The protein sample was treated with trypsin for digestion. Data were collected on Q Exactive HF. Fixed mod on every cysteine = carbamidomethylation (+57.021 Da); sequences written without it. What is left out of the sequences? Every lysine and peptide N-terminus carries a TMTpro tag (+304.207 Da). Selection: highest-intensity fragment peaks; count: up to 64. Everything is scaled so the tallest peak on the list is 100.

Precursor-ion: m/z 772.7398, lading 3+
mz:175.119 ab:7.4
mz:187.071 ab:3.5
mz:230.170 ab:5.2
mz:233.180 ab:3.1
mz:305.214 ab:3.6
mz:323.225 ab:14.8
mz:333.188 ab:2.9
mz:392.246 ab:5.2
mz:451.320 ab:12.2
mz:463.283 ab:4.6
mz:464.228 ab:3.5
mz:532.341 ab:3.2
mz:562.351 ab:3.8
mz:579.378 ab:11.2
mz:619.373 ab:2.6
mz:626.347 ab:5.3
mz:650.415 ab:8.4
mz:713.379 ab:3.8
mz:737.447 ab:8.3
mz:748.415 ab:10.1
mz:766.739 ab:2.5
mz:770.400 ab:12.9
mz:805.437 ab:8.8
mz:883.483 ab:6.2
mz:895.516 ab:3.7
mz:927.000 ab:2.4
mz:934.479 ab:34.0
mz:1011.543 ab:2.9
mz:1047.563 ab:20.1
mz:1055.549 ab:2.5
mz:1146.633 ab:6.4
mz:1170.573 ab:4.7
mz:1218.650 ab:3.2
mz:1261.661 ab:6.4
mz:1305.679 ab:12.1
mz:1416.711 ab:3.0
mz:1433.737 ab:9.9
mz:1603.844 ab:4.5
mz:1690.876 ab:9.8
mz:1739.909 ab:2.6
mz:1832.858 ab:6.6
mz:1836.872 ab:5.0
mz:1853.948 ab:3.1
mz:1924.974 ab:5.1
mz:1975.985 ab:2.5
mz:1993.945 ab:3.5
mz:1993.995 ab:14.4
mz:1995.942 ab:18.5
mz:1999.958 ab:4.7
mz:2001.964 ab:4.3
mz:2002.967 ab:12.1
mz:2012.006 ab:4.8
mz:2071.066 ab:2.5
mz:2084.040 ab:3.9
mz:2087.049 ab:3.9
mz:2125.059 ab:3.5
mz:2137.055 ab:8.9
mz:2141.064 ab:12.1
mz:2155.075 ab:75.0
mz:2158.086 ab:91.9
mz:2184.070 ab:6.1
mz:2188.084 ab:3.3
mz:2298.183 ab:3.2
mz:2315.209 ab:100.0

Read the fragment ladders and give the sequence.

Precursor m/z 772.7398, charge 3+, neutral mass 2315.198 Da.

Series: y; read from: C-terminus; start: water plus a proton (19.018):
y1 451.320: +432.302 = K(+304.21)
y2 579.378: +128.058 = Q
y3 650.415: +71.037 = A
y4 737.447: +87.032 = S
y6 895.516: +158.069 = tentatively A + S, or G + T, order unknown
y7 1055.549: +160.033 = C(+57.02)
y8 1170.573: +115.024 = D
The gap from the last y ion to the whole peptide (MH+) is 1145.63, which corresponds to an unresolved gap

b ladder as read from the N-terminus, with a proton (1.007) as the base:
b2 532.341: +531.334 = tentatively A + R, or L/I + N, or Q + V, after taking off the terminal +304.21, order unknown
b3 619.373: +87.032 = S
b4 748.415: +129.042 = E
b5 805.437: +57.022 = G
b6 934.479: +129.042 = E
b7 1047.563: +113.084 = L/I
b8 1146.633: +99.070 = V
b9 1261.661: +115.028 = D

These singly charged ions give only part of the sequence: (531.334 Da)SEGELVDC(158.069 Da)SAQK. Any L could be I.

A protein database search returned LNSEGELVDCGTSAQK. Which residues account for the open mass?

531.334 Da is [TMTpro]-LN, whose residues add up to 531.334.
158.069 Da is GT, whose residues add up to 158.069.
Its calculated mass is 2315.192 Da, and the precursor gives 2315.198.

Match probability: 0.99
Fragment annotation:
y(1): 451.320
y(2): 579.378
y(3): 650.415
y(4): 737.447
y(6): 895.516
y(7): 1055.549
y(8): 1170.573
b(2): 532.341
b(3): 619.373
b(4): 748.415
b(5): 805.437
b(6): 934.479
b(7): 1047.563
b(8): 1146.633
b(9): 1261.661
y(2)-NH3: 562.351
parent-H2O+++: 766.739
tag ion: 305.214